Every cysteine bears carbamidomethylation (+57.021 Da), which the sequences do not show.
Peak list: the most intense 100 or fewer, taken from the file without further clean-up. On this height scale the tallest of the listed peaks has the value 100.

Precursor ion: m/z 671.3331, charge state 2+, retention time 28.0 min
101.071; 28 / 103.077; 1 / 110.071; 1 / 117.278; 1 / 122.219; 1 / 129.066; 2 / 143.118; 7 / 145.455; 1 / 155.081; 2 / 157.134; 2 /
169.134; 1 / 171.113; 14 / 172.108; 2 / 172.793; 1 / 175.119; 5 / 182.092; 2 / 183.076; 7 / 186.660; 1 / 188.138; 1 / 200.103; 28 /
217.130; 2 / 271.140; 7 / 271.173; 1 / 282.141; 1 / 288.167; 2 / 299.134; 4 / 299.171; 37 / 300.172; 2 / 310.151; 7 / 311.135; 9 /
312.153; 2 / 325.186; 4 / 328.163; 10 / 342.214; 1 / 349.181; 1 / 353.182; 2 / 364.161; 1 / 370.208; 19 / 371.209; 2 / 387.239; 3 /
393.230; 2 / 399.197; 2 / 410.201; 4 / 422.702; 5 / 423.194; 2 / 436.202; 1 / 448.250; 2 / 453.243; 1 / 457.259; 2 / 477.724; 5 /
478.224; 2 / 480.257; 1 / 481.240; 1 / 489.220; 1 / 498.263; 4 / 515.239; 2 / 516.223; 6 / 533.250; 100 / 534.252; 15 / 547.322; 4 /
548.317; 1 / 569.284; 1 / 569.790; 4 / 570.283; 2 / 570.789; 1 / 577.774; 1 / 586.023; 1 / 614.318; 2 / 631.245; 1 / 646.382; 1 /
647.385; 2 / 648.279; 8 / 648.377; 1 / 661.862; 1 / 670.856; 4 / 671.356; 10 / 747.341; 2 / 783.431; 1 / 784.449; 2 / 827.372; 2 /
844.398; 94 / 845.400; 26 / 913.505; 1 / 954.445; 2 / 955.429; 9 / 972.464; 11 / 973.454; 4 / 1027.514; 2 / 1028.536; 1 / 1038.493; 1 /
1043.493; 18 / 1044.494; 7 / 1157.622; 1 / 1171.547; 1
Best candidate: VAQAQPVDPTCR
Chance of being right: 99%
Other contenders: none close
Molecular formula: C55H92N18O19S; Theoretical neutral mass: 1340.6507 Da; Share of listed intensity explained: 81%; Backbone bonds with an ion: 9 of 11; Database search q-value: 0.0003; Source protein: Kynurenine formamidase (AFMID, Q63HM1); Protein's organism: Homo sapiens
Annotation:
m/z 175.119: y1
m/z 436.202: y3
m/z 533.250: y4
m/z 648.279: y5
m/z 747.341: y6
m/z 844.398: y7
m/z 422.702: y7^2
m/z 972.464: y8
m/z 1043.493: y9
m/z 1171.547: y10
m/z 171.113: b2
m/z 299.171: b3
m/z 370.208: b4
m/z 498.263: b5
m/z 515.239: y4-18
m/z 516.223: y4-17
m/z 631.245: y5-17
m/z 827.372: y7-17
m/z 954.445: y8-18
m/z 955.429: y8-17
m/z 477.724: y8-18^2
m/z 282.141: b3-17
m/z 353.182: b4-17
m/z 480.257: b5-18
m/z 481.240: b5-17
m/z 143.118: a2
m/z 271.173: a3
m/z 342.214: a4
m/z 172.108: int AQ-28
m/z 200.103: int AQ
m/z 271.140: int AQA
m/z 312.153: int PVD
m/z 325.186: int QPV
m/z 328.163: int QAQ
m/z 399.197: int AQAQ
m/z 101.071: imm(Q)
m/z 300.172: b3 isotope
m/z 371.209: b4 isotope
m/z 478.224: y8-18^2 isotope
m/z 534.252: y4 isotope
m/z 845.400: y7 isotope
m/z 1044.494: y9 isotope

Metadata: Species: Homo sapiens. Sample conditions: run type: fraction series; material: kidney cortex biopsy, pooled; fraction: gel slice 18. Protease for the digest: trypsin. Tandem mass spectra were obtained on Q Exactive HF.